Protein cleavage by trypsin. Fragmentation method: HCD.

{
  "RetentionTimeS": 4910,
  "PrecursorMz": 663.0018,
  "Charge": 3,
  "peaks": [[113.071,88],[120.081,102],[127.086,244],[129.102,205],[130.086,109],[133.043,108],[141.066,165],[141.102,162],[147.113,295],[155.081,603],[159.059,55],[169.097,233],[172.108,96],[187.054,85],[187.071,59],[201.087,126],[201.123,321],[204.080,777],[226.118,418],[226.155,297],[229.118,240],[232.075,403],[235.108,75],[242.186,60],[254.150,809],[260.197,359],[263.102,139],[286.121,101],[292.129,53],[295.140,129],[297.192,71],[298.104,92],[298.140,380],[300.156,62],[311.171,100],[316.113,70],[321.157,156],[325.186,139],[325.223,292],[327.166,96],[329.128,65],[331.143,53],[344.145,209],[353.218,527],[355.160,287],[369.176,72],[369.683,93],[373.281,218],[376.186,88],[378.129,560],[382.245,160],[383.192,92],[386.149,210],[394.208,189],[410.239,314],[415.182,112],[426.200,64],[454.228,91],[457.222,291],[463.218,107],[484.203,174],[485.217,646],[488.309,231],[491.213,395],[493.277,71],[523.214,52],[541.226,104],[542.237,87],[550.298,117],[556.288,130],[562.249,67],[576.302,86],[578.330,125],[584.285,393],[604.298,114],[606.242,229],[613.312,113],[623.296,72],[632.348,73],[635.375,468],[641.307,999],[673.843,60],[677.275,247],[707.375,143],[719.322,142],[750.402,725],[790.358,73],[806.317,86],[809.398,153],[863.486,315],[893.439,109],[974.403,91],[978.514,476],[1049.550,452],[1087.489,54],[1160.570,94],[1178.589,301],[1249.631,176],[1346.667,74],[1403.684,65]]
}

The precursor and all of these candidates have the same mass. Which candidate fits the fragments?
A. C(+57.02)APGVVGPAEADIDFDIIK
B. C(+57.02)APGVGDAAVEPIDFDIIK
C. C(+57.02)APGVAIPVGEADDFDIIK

A

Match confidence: firm
Labelled peaks: 120.081 (immonium F), 127.086 (internal PG-CO), 129.102 (y1-H2O), 130.086 (y1-NH3), 133.043 (a1), 141.102 (internal AP-CO), 147.113 (y1), 155.081 (internal PG), 169.097 (internal AP), 187.071 (internal AD), 201.087 (internal AE), 201.123 (internal DI-CO), 204.080 (a2), 226.118 (internal APG), 229.118 (internal DI), 232.075 (b2), 235.108 (internal DF-CO), 242.186 (y2-H2O), 254.150 (internal PGV), 260.197 (y2), 263.102 (internal DF), 298.104 (internal EAD-H2O), 298.140 (internal PAE), 300.156 (internal ADI), 316.113 (internal EAD), 325.186 (internal APGV), 329.128 (b3), 344.145 (internal DID), 353.218 (internal PGVV), 355.160 (internal GPAE), 369.176 (internal PAEA), 373.281 (y3), 376.186 (internal IDF), 378.129 (internal DFD), 386.149 (b4), 410.239 (internal PGVVG), 415.182 (internal ADID), 457.222 (a5), 484.203 (internal PAEAD), 485.217 (b5), 488.309 (y4), 491.213 (internal DIDF), 556.288 (a6), 584.285 (b6), 613.312 (a7), 623.296 (b7-H2O), 635.375 (y5), 641.307 (b7), 673.843 (y12++), 750.402 (y6), 809.398 (b9), 863.486 (y7), 978.514 (y8), 1049.550 (y9), 1178.589 (y10), 1249.631 (y11)